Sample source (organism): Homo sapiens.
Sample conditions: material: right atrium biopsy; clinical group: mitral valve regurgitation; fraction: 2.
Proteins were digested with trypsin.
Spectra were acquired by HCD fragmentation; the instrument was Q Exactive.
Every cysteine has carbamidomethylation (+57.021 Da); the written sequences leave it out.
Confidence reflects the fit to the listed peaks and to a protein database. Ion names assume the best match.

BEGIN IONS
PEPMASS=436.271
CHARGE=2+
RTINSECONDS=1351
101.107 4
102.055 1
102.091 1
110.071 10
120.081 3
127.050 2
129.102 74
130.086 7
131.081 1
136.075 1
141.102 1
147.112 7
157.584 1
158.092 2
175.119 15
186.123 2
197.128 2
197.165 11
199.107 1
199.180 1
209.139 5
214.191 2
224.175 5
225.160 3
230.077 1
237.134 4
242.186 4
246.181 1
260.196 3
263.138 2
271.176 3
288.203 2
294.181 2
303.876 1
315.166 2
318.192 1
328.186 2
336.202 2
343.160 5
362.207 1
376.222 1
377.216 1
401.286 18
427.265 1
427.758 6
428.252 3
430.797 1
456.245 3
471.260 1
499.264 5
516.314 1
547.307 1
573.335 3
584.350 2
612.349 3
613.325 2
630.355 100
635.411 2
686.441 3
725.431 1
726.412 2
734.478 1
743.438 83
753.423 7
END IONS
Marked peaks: 630.355 y6; 743.438 y7; 401.286 y3; 175.119 y1; 427.758 precursor-NH3 2+; 224.175 b2-H2O; 343.160 internal LGGD; 242.186 b2; 101.107 a1; 612.349 y6-H2O; 573.335 y5; 271.176 y2-NH3; 225.160 b2-NH3; 158.092 y1-NH3; 214.191 a2; 613.325 y6-NH3; 726.412 y7-NH3; 288.203 y2; 471.260 b5; 516.314 y4; 427.265 precursor-H2O 2+; 725.431 y7-H2O; 230.077 internal GGD
Putative peptide: KLGGDLLR [almost certain, 99%]
Intensity explained: 59%; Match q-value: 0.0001